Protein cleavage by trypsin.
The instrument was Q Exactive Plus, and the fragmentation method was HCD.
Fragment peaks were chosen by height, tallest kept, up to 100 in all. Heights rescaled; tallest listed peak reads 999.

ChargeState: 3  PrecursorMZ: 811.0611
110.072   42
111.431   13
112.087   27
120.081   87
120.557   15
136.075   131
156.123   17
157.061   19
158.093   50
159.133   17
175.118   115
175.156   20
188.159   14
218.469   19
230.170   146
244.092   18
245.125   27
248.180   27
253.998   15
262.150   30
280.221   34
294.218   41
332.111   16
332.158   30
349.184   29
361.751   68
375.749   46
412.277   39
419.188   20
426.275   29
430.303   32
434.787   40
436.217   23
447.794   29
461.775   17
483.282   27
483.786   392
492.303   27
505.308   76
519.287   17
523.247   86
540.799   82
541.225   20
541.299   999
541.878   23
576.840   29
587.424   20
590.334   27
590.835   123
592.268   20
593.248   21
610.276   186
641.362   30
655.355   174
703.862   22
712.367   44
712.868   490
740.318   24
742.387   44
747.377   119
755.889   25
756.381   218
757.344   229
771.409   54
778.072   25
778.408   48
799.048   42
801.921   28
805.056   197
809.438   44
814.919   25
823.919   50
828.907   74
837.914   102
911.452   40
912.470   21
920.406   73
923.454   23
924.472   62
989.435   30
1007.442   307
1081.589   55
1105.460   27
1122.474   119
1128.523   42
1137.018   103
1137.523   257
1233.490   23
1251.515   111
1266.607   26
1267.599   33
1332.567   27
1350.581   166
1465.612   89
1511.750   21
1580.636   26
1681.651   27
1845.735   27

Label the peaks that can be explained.
175.12 = y1 +R; 262.15 = y2 +S; 349.18 = y3 +S; 436.22 = y4 +S; 523.25 = y5 +S; 610.28 = y6 +S; 757.34 = y7 +F; 920.41 = y8 +Y; 1007.44 = y9 +S; 1122.47 = y10 +D; 1251.52 = y11 +E; 1350.58 = y12 +V; 1465.61 = y13 +D; 1580.64 = y14 +D; 1681.65 = y15 +T; 587.42 = b1 +(tmt)-K(tmt); 294.22 = b1^2; 375.75 = b2^2 +Y; 426.28 = b3^2 +T; 483.79 = b4^2 +D; 1081.59 = b5 +D; 541.30 = b5^2; 590.84 = b6^2 +V; 655.36 = b7^2 +E; 712.87 = b8^2 +D; 1511.75 = b9 +S; 756.38 = b9^2; 837.91 = b10^2 +Y; 911.45 = b11^2 +F; 158.09 = y1-17; 245.13 = y2-17; 332.16 = y3-17; 419.19 = y4-17; 592.27 = y6-18; 593.25 = y6-17; 740.32 = y7-17; 989.44 = y9-18; 1105.46 = y10-17; 1233.49 = y11-18; 1332.57 = y12-18; 703.86 = b8-18^2; 747.38 = b9-18^2; 828.91 = b10-18^2; 805.06 = parent-18^3; 332.11 = internal TDD; 112.09 = R-17 immonium; 120.08 = F immonium; 136.08 = Y immonium; 230.17 = cleaved tag

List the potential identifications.
(tmt)-K(tmt)YTDDVEDSYFSSSSSR [very strong]